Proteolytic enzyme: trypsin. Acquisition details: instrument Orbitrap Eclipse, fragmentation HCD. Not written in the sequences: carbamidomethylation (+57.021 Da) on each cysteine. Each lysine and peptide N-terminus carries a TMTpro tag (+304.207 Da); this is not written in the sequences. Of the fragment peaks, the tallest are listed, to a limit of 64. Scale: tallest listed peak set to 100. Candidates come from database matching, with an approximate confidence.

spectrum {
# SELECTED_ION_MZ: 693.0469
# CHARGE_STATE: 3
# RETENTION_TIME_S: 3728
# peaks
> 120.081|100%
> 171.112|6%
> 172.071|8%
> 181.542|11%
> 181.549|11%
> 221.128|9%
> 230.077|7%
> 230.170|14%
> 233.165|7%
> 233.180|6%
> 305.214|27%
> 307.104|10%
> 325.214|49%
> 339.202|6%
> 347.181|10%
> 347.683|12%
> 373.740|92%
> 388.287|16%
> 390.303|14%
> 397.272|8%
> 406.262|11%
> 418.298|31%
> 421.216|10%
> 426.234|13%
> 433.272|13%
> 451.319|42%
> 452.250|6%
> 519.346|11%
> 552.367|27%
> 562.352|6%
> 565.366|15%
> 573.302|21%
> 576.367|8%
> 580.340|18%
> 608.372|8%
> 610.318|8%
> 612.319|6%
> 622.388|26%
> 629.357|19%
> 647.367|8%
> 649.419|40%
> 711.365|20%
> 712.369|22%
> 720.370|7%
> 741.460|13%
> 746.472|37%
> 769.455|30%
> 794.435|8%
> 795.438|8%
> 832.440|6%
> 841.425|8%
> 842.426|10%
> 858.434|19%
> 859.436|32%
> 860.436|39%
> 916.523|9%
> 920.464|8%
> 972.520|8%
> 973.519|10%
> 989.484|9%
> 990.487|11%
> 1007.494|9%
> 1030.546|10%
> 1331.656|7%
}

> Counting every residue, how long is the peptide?
Its length is 13 residues.

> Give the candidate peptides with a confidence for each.
IFGFFNDGEPPTK
Confidence in the match: 0.99

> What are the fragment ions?
120.081  imm. F
230.077  internal-ND
305.214  tag ion
325.214  y(3)²⁺
373.740  y(4)²⁺
390.303  a(1)
418.298  b(1)
451.319  y(1)
552.367  y(2)
565.366  b(2)
622.388  b(3)
649.419  y(3)
741.460  a(4)
746.472  y(4)
769.455  b(4)
916.523  b(5)
1331.656  b(9)

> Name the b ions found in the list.
b1, b2, b3, b4, b5 and b9.

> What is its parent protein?
Protein FAM118B (Fam118b, Q8C569), residues 14 to 26.